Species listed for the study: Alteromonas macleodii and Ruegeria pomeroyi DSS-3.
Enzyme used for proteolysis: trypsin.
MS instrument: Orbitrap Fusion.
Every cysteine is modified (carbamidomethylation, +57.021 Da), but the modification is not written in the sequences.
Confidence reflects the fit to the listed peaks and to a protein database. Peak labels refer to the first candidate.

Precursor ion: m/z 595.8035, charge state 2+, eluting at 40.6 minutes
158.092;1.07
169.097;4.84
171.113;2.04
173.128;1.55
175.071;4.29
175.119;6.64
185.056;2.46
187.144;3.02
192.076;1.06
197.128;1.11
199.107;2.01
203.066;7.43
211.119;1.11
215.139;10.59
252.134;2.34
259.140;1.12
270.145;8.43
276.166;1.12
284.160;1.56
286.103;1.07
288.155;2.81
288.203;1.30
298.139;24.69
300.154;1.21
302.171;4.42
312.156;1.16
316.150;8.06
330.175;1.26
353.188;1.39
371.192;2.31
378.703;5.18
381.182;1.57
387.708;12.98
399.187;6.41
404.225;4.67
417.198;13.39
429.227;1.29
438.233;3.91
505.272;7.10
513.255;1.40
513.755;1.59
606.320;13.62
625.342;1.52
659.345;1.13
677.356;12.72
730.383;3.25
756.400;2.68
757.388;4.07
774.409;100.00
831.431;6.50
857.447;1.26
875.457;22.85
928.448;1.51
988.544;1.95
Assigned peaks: y1 at 175.119, y2 at 276.166, y4 at 404.225, y5 at 505.272, y6 at 606.320, y7 at 677.356, y8 at 774.409, y8^2+ at 387.708, y9 at 875.457, y9^2+ at 438.233, y10 at 988.544, b2 at 203.066, b3 at 316.150, b4 at 417.198, y1-NH3 at 158.092, y2-NH3 at 259.140, y3-NH3 at 330.175, y7-H2O at 659.345, y8-H2O at 756.400, y8-NH3 at 757.388, y8-H2O^2+ at 378.703, y9-H2O at 857.447, y9-H2O^2+ at 429.227, b2-H2O at 185.056, b3-H2O at 298.139, b4-H2O at 399.187, a2 at 175.071, a3 at 288.155, PA internal at 169.097, TP-CO internal at 171.113, IT-CO internal at 187.144, IT-H2O internal at 197.128, TP internal at 199.107, IT internal at 215.139, TPA-H2O internal at 252.134, TPA internal at 270.145, SIT-H2O internal at 284.160, SIT internal at 302.171, TPAT internal at 371.192
Proposed sequence: DSITPATTGATR, 99%
Calculated monoisotopic mass: 1189.5939 Da
Mass error: -1.2 ppm
Protein: 2,3,4,5-tetrahydropyridine-2,6-dicarboxylate N-succinyltransferase (dapD, Q5LN75)
Residues: 18-29
Species: Ruegeria pomeroyi
Observed mass: 1189.592 Da
Residues whose order the peaks leave open: D1-S2, G9-A10